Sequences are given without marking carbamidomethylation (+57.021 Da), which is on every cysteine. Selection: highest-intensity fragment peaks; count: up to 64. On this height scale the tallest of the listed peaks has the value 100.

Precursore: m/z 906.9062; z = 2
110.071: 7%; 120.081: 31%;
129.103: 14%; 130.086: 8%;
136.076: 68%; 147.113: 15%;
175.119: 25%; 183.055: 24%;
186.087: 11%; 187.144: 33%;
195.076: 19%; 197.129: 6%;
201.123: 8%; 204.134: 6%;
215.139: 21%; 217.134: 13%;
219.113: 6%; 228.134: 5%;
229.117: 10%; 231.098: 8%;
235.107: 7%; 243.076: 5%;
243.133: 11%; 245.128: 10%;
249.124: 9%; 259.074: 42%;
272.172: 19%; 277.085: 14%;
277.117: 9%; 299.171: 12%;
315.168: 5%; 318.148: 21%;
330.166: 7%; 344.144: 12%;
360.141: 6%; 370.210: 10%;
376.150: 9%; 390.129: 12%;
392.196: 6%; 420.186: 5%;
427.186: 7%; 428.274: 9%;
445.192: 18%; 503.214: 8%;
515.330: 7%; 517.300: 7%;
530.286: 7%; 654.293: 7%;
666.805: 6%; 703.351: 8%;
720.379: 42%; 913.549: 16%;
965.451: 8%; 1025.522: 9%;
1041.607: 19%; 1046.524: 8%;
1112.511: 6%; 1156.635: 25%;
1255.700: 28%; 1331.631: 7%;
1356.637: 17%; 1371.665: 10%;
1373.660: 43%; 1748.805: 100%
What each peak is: 175.119 = y1 +R | 272.172 = y2 +P | 428.274 = y3 +R | 720.379 = y5 +YE | 1373.660 = y10 | 277.085 = b2 +(ac)-SM(ox) | 703.351 = y5-NH3 | 965.451 = y7-NH3 | 1112.511 = y8-NH3 | 1356.637 = y10-NH3 | 259.074 = b2-H2O | 376.150 = b3-CH4SO | 392.196 = internal-PFF | 654.293 = internal-PFFFD | 120.081 = imm F | 136.076 = imm Y
Leading candidate: (ac)-SM(ox)YPFFFDYERPR
Confidence in the match: very strong, 99%
Also possible: none
PTMs: acetylation on the N-terminus and oxidation on M2 | Molecular formula: C86H113N19O23S | Explained intensity: 36% | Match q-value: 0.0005 | From protein: Heat shock protein (SFRICE022535.2, A0A2H1WH29) | Taxon: Spodoptera frugiperda

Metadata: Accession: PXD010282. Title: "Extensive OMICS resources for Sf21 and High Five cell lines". Species listed for the study: Spodoptera frugiperda and Trichoplusia ni. Sample details: strain: Sf21; material: cells; extract: tryptic peptides, high pH reversed-phase prefractionated; method: MaxQuant Andromeda peak list, HCD FTMS. Protease: trypsin. Note that fragments of known charge are reported as if singly charged.